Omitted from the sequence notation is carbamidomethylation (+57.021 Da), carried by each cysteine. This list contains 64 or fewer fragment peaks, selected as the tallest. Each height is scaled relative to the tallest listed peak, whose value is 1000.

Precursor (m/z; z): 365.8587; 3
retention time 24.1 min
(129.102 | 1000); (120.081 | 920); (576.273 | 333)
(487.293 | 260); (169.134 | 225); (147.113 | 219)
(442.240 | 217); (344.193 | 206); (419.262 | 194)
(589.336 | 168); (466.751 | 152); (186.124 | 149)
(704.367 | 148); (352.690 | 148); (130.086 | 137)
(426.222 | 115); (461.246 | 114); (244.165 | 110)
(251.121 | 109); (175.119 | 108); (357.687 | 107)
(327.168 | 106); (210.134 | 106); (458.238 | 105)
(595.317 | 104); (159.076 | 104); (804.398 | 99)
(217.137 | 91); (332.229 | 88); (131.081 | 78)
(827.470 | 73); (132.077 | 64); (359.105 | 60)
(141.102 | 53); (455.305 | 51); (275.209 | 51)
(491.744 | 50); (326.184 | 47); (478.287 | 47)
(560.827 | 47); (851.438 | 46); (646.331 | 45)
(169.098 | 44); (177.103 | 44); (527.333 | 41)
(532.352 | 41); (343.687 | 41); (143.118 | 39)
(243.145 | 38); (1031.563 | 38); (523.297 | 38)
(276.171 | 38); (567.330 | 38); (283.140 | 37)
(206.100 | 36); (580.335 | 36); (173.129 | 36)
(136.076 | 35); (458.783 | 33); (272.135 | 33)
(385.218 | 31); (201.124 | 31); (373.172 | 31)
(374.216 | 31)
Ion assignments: y1 175.119 | y3 374.216 | y4 461.246 | y5 576.273 | y6 704.367 | y6²⁺ 352.690 | y7 851.438 | y7²⁺ 426.222 | y8²⁺ 491.744 | a2 217.137 | immonium F 120.081
Proposed sequence: LMFKDSAQR (confidence 0.99)
Modified residues: none
Calculated monoisotopic mass: 1094.5543 Da
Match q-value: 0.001
Neutral mass: 1094.554 Da
Termini: one end was not made by the enzyme
Order taken from the database: A7-Q8

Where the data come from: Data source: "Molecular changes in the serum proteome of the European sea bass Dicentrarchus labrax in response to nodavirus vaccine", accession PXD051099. Organism: Dicentrarchus labrax. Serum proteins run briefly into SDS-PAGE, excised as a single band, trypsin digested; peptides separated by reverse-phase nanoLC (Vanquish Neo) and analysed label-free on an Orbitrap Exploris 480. Experimental condition: material: blood serum. Proteins were digested with trypsin. The mass spectrometer was Orbitrap Exploris 480.